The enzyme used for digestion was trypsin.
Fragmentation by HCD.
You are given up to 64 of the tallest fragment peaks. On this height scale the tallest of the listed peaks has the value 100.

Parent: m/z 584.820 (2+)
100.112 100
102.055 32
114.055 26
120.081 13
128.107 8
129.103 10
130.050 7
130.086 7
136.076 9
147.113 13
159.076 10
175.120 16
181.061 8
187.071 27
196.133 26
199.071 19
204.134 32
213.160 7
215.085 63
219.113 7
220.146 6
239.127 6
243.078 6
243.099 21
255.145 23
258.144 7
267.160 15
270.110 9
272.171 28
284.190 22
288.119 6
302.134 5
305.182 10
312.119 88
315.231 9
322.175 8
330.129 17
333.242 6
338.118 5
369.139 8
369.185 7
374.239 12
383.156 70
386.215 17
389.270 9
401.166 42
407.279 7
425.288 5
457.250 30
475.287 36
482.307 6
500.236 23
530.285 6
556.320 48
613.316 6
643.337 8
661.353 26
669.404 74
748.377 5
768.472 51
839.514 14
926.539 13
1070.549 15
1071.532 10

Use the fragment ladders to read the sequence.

The precursor ion (m/z 584.820, charge 2+) has a neutral mass of 1167.625 Da.

Series: y; read from: C-terminus; start: water plus a proton (19.018):
y1 175.120: +156.102 = R
y2 272.171: +97.051 = P
y3 386.215: +114.044 = N
y4 457.250: +71.035 = A
y5 556.320: +99.070 = V
y6 669.404: +113.084 = L/I
y7 768.472: +99.068 = V
y8 839.514: +71.042 = A
y9 926.539: +87.025 = S
Step from the final y ion to the whole peptide (MH+): 242.09 = a gap consistent with N + Q

b-ion series, N-terminus onward, starting at 1.007 (a proton):
b1 114.055: +113.048 = A with the terminal +42.01
b2 243.099: +129.044 = E
b3 330.129: +87.030 = S
b4 401.166: +71.037 = A
b5 500.236: +99.070 = V
b6 613.316: +113.080 = L/I

The matched peptide is (ac)-AESAVIVANPR, calculated mass 1167.625 Da. Caveat: nothing in these steps tells L from I.

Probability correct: 99%
Fragment assignments: 175.120 -> y1; 272.171 -> y2; 386.215 -> y3; 457.250 -> y4; 556.320 -> y5; 669.404 -> y6; 768.472 -> y7; 839.514 -> y8; 926.539 -> y9; 114.055 -> b1; 243.099 -> b2; 330.129 -> b3; 401.166 -> b4; 500.236 -> b5; 613.316 -> b6; 255.145 -> y2-NH3; 369.185 -> y3-NH3; 312.119 -> b3-H2O; 383.156 -> b4-H2O; 302.134 -> a3; 159.076 -> int(SA); 213.160 -> int(VI); 258.144 -> int(SAV); 270.110 -> int(ESA-H2O); 288.119 -> int(ESA); 102.055 -> imm E